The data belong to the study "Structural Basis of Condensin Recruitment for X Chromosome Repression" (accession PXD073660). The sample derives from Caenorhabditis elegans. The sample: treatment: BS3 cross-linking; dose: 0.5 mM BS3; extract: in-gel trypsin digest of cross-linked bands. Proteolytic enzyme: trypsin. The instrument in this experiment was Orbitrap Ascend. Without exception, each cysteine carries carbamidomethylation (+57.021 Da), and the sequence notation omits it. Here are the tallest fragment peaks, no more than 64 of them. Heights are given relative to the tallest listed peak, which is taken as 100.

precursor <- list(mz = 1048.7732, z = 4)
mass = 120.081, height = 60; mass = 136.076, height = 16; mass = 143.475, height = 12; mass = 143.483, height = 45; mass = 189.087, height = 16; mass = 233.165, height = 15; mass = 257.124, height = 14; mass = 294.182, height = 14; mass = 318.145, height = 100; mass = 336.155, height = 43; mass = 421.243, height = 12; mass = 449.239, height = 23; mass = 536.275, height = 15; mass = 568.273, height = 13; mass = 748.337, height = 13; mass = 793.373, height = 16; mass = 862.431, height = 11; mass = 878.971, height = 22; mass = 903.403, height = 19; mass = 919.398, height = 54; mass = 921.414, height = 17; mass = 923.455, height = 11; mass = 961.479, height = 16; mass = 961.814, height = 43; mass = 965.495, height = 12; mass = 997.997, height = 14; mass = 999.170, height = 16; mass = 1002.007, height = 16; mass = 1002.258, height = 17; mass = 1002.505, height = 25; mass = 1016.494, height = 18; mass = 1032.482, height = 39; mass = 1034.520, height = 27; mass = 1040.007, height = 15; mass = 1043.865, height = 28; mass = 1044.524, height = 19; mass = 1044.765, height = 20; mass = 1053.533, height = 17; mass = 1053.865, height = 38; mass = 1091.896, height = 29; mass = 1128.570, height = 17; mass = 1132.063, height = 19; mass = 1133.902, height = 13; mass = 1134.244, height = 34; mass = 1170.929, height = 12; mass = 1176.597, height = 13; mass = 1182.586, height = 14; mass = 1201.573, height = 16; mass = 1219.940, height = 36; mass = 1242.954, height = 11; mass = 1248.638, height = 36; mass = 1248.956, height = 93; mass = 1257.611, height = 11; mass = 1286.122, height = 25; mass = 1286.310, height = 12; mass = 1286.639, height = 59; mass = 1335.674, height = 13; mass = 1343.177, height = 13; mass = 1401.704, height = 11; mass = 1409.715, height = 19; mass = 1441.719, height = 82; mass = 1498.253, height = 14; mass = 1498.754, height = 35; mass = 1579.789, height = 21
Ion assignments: 318.145 = b3-H2O, 1441.719 = y26(2+), 120.081 = imm F, 919.398 = y8, 336.155 = b3, 961.814 = y26(3+) 13C, 1032.482 = y9, 1053.865 = y28(3+) 13C, 1498.754 = y27(2+) 13C, 1134.244 = y30(3+) 13C, 1091.896 = b29(3+), 1034.520 = b9, 1286.122 = y23(2+), 449.239 = b4, 1579.789 = y28(2+), 1044.765 = prec-NH3(4+) 13C, 1044.524 = prec-NH3(4+), 1409.715 = y26-CH4SO(2+), 1053.533 = y28(3+), 793.373 = b7, 999.170 = y27(3+), 961.479 = y26(3+), 136.076 = imm Y, 189.087 = b2, 536.275 = b5, 1498.253 = y27(2+), 257.124 = internal QQ, 294.182 = y2, 1176.597 = y31(3+), 1133.902 = y30(3+), 748.337 = y6, 421.243 = a4, 1286.310 = y34(3+), 1257.611 = y22(2+)
Potential peptides:
  STFLSEQQLYLPTLGIENKPHVAFEM[Oxidation]GLLGNSGM[Dioxidation]FFK, 85%
Mods: oxidation on M26 and dioxidation on M34 | Formula: C191H291N45O57S2 | Calculated mass: 4191.0697 Da | Mass error: -1.4 ppm | Explained intensity: 59% | Bond coverage: 15 of 36 | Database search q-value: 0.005 | Species: Caenorhabditis elegans | Precursor neutral mass: 4191.064 Da | Residues the ladder does not order: S1-T2, Q8-L9, P12-L14, I16-L28, G30-N31, S32-F35, F36-K37